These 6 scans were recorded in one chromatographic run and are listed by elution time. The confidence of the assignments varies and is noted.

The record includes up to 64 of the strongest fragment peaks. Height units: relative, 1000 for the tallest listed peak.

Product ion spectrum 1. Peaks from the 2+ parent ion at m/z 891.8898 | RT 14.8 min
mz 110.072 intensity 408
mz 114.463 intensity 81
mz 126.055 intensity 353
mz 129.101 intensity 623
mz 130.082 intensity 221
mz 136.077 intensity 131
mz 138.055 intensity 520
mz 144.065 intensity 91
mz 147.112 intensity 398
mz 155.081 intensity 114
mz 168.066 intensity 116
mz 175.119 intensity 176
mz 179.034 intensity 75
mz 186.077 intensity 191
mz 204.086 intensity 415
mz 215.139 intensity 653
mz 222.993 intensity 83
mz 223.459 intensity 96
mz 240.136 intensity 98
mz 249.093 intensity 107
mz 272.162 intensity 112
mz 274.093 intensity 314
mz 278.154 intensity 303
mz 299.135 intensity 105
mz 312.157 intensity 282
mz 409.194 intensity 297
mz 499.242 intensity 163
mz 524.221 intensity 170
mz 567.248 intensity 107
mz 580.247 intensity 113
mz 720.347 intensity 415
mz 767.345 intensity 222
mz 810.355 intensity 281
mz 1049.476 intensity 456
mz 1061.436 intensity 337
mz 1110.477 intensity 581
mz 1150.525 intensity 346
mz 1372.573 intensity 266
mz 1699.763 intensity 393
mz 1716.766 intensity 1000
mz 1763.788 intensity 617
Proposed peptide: TM(+15.99)SGTHTGGQSPVDMMK selected as M+2
Reliability: 98%
Fragment annotation: imm H (110.072); y1-H2O+ (129.101); y1+ (147.112); b2+ (249.093); y2+ (278.154); int(PVD) (312.157); y3+ (409.194); y4+ (524.221); y11-NH3++ (567.248); y6+ (720.347); y10+ (1049.476); b11+ (1061.436); y11+ (1150.525); b14+ (1372.573)

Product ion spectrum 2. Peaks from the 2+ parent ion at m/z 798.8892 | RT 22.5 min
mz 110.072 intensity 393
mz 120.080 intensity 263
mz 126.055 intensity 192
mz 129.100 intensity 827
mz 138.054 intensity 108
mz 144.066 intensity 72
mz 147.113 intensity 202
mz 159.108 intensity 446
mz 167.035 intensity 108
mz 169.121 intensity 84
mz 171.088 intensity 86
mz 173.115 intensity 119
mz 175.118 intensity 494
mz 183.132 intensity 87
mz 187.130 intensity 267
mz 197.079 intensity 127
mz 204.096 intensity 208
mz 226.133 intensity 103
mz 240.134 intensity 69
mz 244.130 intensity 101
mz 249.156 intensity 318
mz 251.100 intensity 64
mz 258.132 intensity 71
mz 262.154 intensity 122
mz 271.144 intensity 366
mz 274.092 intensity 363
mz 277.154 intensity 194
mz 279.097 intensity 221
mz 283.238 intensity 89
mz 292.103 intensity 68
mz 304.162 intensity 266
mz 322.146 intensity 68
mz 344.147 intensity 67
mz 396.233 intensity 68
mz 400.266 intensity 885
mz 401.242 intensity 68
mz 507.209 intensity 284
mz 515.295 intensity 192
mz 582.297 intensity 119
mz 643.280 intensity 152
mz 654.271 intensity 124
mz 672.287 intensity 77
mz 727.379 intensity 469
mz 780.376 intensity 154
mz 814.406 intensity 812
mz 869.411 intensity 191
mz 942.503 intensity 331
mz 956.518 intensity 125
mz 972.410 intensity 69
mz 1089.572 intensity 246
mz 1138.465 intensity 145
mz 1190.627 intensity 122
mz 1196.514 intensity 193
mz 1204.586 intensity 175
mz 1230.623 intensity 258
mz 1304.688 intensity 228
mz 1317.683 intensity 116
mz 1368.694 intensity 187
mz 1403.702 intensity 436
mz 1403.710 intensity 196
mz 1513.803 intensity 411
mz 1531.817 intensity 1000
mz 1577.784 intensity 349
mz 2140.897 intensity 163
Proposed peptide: YDLDFKSPDDPKR selected as M+1
Reliability: 99%
Fragment annotation: imm F (120.080); y1+ (175.118); a2+ (251.100); b2+ (279.097); int(DLD) (344.147); y3+ (400.266); b4+ (507.209); y4+ (515.295); b5+ (654.271); y6+ (727.379); y7+ (814.406); b7+ (869.411); y8+ (942.503); y9+ (1089.572); b10+ (1196.514); y10+ (1204.586); y11+ (1317.683)

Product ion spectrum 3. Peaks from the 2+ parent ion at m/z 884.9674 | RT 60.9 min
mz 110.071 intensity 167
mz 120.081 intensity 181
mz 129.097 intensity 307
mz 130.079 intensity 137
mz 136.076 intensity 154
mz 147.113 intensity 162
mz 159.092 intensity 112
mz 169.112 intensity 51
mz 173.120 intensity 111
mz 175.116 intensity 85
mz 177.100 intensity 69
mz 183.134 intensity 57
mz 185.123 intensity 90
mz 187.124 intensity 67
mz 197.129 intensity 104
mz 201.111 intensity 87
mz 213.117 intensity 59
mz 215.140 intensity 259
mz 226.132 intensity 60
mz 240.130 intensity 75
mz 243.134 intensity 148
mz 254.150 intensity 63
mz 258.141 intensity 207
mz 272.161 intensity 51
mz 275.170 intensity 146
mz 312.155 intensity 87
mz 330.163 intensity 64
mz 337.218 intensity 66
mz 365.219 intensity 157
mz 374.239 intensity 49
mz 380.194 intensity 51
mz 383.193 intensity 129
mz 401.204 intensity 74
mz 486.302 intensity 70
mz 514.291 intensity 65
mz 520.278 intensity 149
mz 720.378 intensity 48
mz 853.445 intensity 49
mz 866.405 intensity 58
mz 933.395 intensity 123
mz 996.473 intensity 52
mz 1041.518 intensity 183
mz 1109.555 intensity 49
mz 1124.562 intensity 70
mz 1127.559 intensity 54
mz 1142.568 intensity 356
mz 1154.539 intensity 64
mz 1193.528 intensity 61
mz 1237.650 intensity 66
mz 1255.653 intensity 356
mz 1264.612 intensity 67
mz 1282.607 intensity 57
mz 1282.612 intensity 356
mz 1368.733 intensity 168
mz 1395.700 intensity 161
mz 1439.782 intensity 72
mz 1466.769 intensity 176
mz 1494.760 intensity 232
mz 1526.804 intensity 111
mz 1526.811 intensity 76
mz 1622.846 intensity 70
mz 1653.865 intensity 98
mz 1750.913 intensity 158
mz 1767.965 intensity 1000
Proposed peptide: ELSALLTSTTQDLVQK and a sodium ion in place of a proton (+21.982 Da), position not fixed by the fragments
Reliability: 90%
Fragment annotation: y1+ (147.113); a2+ (215.140); b2+ (243.134); int(LSA-H2O) (254.150); y2-NH3+ (258.141); int(LSA) (272.161); y2+ (275.170); b3-H2O+ (312.155); b3+ (330.163); y3+ (374.239); b4-H2O+ (383.193); b4+ (401.204); b5+ (514.291); y7+ (853.445); y9+ (1041.518); y10-H2O+ (1124.562); y10+ (1142.568); y11-H2O+ (1237.650); y11+ (1255.653); b12-H2O+ (1264.612); b12+ (1282.612); y12+ (1368.733); b13+ (1395.700); y13+ (1439.782); a14+ (1466.769); b14+ (1494.760); y14+ (1526.804)

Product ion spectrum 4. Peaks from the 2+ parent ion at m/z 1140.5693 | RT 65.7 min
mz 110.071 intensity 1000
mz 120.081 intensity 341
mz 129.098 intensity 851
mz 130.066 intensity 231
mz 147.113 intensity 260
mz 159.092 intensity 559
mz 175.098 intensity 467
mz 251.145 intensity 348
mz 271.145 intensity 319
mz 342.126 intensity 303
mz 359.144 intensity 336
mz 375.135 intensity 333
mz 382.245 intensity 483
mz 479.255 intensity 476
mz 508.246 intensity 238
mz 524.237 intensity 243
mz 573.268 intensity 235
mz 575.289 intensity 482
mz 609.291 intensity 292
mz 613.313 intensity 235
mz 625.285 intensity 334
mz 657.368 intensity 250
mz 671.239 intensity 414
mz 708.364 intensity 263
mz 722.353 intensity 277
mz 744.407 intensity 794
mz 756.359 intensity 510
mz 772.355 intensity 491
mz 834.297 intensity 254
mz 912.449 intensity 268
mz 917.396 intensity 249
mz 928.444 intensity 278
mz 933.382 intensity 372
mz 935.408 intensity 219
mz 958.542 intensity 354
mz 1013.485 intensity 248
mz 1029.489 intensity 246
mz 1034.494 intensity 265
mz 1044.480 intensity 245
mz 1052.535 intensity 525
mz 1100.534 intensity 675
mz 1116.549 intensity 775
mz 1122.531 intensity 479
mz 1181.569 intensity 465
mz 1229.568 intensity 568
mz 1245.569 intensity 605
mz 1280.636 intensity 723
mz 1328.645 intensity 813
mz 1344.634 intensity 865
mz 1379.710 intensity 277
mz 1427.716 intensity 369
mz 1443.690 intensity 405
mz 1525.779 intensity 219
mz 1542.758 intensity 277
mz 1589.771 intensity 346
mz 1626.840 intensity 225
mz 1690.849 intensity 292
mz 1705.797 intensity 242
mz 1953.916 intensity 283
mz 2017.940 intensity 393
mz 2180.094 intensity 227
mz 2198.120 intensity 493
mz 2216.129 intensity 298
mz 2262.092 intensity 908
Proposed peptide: QKTTMTNEQLM(+15.99)TISAGFHLL
Reliability: 90%
Error: -2.2 ppm
Peptide ends: one end was not made by the enzyme
Fragment annotation: imm H (110.071); imm F (120.081); y3+ (382.245); b5-NH3+ (573.268); y6+ (657.368); y7+ (744.407); b8-NH3+ (917.396); y9+ (958.542); b9-H2O+ (1044.480); y14+ (1589.771); y15-CH4SO+ (1626.840); y15+ (1690.849); b18-H2O+ (2017.940)

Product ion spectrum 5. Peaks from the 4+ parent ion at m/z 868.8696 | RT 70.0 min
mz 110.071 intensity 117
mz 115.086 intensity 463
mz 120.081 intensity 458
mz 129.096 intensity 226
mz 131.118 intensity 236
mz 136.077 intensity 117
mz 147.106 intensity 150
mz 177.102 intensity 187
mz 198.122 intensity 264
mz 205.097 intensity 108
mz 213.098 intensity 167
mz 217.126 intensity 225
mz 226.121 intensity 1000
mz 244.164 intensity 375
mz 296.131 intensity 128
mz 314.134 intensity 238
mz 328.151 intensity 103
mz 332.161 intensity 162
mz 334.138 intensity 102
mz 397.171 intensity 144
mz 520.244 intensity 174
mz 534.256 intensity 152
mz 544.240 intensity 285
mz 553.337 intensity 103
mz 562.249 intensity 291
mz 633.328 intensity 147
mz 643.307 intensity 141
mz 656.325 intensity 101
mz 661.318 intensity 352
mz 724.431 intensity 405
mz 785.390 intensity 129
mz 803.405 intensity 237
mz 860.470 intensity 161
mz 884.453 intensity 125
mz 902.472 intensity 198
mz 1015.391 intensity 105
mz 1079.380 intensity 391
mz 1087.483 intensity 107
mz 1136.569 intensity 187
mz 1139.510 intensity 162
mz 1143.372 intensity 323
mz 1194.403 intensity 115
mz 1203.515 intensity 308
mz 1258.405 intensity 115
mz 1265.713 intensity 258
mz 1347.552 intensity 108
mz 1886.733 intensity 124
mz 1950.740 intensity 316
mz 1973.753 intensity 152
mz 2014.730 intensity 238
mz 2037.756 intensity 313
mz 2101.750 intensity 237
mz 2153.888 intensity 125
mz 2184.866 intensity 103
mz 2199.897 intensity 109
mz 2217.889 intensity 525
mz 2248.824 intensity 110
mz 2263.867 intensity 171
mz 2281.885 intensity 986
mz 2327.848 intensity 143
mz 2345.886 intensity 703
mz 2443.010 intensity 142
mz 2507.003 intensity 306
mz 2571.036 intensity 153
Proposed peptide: IQPDTTFVPQPFSPDM(+15.99)FHLDPDM(+31.99)C(+45.99)DMEPK
Reliability: 20%
Close rivals: IQPDTTFVPQPFSPDM(+15.99)FHLDPDMC(+45.99)DM(+31.99)EPK (prob. 15%); other (prob. 65%)
Fragment annotation for the leading candidate: imm H (110.071); imm F (120.081); y2+ (244.164); int(PDT) (314.134); int(PFS) (332.161); int(PFSPD) (544.240); int(PDTTF) (562.249); b6+ (656.325); int(PDTTFV) (661.318); b7-H2O+ (785.390); b7+ (803.405); b8-H2O+ (884.453); b8+ (902.472); y9+ (1143.372); y10+ (1258.405); y16-CH4SO+ (1950.740); y16+ (2014.730); y17-CH4SO+ (2037.756); y17+ (2101.750); y18+ (2248.824); y19-CH4SO+ (2281.885); y19-H2O+ (2327.848); y19+ (2345.886); y21-CH4SO+ (2507.003); y21+ (2571.036)

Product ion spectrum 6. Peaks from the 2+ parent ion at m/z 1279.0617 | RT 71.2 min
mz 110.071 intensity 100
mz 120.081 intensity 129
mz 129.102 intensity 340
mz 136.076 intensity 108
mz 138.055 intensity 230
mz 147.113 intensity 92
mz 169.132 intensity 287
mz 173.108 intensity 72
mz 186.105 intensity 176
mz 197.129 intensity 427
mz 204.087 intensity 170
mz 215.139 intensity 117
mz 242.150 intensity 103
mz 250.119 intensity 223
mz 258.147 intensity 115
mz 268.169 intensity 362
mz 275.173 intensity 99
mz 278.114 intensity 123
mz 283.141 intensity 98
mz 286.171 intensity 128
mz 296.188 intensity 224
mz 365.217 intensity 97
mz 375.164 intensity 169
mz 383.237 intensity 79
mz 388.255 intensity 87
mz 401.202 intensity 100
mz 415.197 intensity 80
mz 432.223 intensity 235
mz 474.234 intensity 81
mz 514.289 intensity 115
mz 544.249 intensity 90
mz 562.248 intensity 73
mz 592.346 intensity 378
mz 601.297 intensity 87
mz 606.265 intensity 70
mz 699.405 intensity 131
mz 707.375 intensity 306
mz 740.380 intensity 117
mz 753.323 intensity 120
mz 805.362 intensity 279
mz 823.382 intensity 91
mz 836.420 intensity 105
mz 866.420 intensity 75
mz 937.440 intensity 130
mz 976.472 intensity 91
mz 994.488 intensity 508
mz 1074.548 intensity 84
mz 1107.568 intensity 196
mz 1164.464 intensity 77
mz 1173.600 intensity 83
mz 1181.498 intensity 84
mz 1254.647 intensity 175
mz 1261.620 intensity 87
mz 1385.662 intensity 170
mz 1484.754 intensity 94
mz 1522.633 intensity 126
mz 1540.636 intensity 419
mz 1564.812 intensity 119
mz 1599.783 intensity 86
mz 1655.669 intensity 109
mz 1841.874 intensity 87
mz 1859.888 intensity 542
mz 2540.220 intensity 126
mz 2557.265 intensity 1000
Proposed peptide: NYPVVSIEDPFDQDDWGNW(+31.99)TK
Reliability: 20%
Close rivals: NYPVVSIEDPFDQDDW(+31.99)GNWTK (prob. 15%); other (prob. 65%)
Fragment annotation for the leading candidate: imm F (120.081); y1-H2O+ (129.102); imm Y (136.076); y1+ (147.113); a2+ (250.119); b2+ (278.114); b3+ (375.164); b4+ (474.234); y6-H2O+ (805.362); y6+ (823.382); y9-NH3+ (1164.464); y9+ (1181.498); b11+ (1261.620); y12-H2O+ (1522.633); y12+ (1540.636); y13+ (1655.669)

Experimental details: Sample: Acipenser baerii. Experimental condition: material: seminal plasma; treatment: LH-RH injection. The digesting enzyme was trypsin. Tandem mass spectra were obtained on Orbitrap Exploris 480.